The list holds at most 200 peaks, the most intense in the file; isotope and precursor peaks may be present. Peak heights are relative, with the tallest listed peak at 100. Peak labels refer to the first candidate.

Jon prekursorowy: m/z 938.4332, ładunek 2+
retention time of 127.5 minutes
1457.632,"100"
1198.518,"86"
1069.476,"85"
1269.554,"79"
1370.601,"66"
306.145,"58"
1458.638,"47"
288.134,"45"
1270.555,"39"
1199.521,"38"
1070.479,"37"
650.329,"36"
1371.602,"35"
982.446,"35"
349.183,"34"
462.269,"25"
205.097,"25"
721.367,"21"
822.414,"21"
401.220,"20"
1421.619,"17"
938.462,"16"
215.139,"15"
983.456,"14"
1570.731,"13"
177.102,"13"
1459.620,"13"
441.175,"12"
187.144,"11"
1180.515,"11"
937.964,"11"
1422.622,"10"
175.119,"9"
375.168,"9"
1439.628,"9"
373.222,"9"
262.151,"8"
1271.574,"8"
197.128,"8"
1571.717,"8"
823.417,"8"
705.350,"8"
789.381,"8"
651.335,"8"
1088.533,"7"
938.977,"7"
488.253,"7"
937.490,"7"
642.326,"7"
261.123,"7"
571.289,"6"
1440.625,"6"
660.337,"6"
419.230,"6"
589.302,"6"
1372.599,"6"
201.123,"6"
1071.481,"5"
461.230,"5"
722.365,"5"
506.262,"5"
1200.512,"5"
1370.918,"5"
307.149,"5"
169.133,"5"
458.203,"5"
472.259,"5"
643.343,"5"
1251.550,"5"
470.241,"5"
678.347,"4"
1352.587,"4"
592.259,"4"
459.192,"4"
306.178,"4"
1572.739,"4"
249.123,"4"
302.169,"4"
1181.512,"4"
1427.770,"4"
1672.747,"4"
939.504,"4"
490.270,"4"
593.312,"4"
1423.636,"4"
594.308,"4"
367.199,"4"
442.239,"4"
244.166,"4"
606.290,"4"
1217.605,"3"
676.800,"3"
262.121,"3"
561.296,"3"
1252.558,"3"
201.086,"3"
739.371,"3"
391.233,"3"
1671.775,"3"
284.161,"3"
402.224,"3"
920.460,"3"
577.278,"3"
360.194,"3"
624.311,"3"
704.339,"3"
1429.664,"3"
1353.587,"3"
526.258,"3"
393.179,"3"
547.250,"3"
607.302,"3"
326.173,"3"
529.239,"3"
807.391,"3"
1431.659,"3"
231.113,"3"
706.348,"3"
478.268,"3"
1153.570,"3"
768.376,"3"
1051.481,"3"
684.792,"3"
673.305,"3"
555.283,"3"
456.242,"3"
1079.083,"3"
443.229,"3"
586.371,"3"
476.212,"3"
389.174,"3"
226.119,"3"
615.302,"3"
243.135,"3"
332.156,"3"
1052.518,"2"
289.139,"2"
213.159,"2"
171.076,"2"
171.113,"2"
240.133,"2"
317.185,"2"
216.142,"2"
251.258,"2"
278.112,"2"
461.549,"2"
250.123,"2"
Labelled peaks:
175.119,y1 +R
262.151,y2 +S
349.183,y3 +S
462.269,y4 +L
593.312,y5 +M
650.329,y6 +G
721.367,y7 +A
822.414,y8 +T
982.446,y9 +C[Carbamidomethyl]
1069.476,y10 +S
1198.518,y11 +E
1269.554,y12 +A
1370.601,y13 +T
1457.632,y14 +S
1570.731,y15 +L
1671.775,y16 +T
205.097,b2 +GF
306.145,b3 +T
419.230,b4 +L
506.262,b5 +S
607.302,b6 +T
678.347,b7 +A
807.391,b8 +E
332.156,y3-NH3
704.339,y7-NH3
1180.515,y11-H2O
1251.550,y12-H2O
1352.587,y13-H2O
676.800,y13-H2O++
1439.628,y14-H2O
288.134,b3-H2O
401.220,b4-H2O
488.253,b5-H2O
589.302,b6-H2O
660.337,b7-H2O
789.381,b8-H2O
177.102,a2
391.233,a4
478.268,a5
187.144,int. TL-CO
197.128,int. TL-H2O
201.086,int. AE
201.123,int. LS
215.139,int. TL
231.113,int. FT-H2O
249.123,int. FT
284.161,int. TLS-H2O
302.169,int. TLS
216.142,int. TL 13C
289.139,b3-H2O 13C
307.149,b3 13C
402.224,b4-H2O 13C
651.335,y6 13C
722.365,y7 13C
823.417,y8 13C
983.456,y9 13C
1070.479,y10 13C
1071.481,y10 13C2
1181.512,y11-H2O 13C
1199.521,y11 13C
1252.558,y12-H2O 13C
1270.555,y12 13C
1353.587,y13-H2O 13C
1371.602,y13 13C
1372.599,y13 13C2
1440.625,y14-H2O 13C
1458.638,y14 13C
Ranked matches:
- GFTLSTAESC[Carbamidomethyl]TAGMLSSR (almost certain)
PTMs: carbamidomethylation on C10
Calculated mass: 1874.8502 Da
Mass error: +0.9 ppm
Explained intensity: 77%
Order not fixed by the main ion series: G1-F2

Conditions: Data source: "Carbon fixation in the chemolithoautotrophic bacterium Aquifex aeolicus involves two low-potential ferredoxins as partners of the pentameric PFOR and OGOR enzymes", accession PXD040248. Organism: Aquifex aeolicus. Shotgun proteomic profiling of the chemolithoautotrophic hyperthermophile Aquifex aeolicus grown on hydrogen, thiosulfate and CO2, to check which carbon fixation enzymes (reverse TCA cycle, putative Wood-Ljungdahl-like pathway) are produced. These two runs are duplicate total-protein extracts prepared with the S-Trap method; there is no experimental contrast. Recorded for this sample: strain: VF5; material: cells; medium: SME mineral medium with thiosulfate under H2/CO2; time: late exponential phase; extract: total protein extract (5% SDS), S-Trap digestion. Cleaved with trypsin. These are HCD spectra acquired on Q Exactive.